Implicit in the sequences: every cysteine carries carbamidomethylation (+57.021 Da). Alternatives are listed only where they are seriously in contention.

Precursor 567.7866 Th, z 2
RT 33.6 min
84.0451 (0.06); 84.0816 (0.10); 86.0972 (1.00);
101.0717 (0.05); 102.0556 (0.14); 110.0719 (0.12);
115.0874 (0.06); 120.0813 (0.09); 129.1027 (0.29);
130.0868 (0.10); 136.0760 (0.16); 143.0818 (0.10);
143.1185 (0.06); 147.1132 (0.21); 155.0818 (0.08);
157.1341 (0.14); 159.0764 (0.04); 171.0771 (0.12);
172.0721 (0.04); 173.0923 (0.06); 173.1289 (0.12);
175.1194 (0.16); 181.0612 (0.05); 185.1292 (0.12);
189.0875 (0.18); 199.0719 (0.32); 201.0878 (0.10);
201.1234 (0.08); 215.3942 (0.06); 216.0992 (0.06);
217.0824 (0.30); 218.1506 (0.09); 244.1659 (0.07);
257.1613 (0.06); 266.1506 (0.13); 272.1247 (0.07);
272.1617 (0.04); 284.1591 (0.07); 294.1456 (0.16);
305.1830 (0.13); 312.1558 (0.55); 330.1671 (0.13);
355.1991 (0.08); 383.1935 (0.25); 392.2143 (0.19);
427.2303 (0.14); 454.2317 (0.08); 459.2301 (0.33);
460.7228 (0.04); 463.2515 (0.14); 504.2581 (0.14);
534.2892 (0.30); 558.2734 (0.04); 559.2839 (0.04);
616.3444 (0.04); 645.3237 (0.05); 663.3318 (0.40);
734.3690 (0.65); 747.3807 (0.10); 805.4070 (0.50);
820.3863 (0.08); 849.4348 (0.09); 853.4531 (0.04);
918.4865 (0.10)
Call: ESLAAEAASSAK
How sure: secure, 99%
Chemical formula: C46H79N13O20 | Monoisotopic mass: 1133.5564 Da | Precursor error: +2.0 ppm | Backbone bonds with an ion: 10 of 11 | Protein: Uncharacterized protein (Esi_0016_0182, D7FLN9) | Species: Ectocarpus siliculosus | Measured neutral mass: 1133.559 Da | Residues whose order the peaks leave open: E1-S2
Annotation: 147.1132 [y1]; 218.1506 [y2]; 305.1830 [y3]; 392.2143 [y4]; 463.2515 [y5]; 534.2892 [y6]; 663.3318 [y7]; 734.3690 [y8]; 805.4070 [y9]; 918.4865 [y10]; 217.0824 [b2]; 330.1671 [b3]; 129.1027 [y1-H2O]; 130.0868 [y1-NH3]; 201.1234 [y2-NH3]; 645.3237 [y7-H2O]; 199.0719 [b2-H2O]; 312.1558 [b3-H2O]; 383.1935 [b4-H2O]; 454.2317 [b5-H2O]; 102.0556 [a1]; 189.0875 [a2]; 115.0874 [internal AA-CO]; 143.0818 [internal AA]; 157.1341 [internal LA-CO]; 159.0764 [internal AS]; 173.0923 [internal AE-CO]; 185.1292 [internal LA]; 201.0878 [internal AE]; 272.1247 [internal AAE]; 272.1617 [internal SLA]; 84.0451 [Imm-E-H2O]; 84.0816 [Imm-K-NH3]; 86.0972 [Imm-L/I]

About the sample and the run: Origin (species): Ectocarpus siliculosus. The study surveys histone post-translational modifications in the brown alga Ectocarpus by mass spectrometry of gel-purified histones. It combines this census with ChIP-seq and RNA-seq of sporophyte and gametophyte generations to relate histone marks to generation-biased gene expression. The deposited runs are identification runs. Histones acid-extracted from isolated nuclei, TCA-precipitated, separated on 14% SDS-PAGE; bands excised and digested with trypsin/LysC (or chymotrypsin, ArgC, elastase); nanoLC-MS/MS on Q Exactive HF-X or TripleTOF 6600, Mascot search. Sample conditions: strain: Ec32; material: histones from isolated nuclei; extract: acid-extracted histones, SDS-PAGE gel band, protease digest. The digesting enzyme was trypsin. Data were collected with HCD fragmentation on Q Exactive HF-X.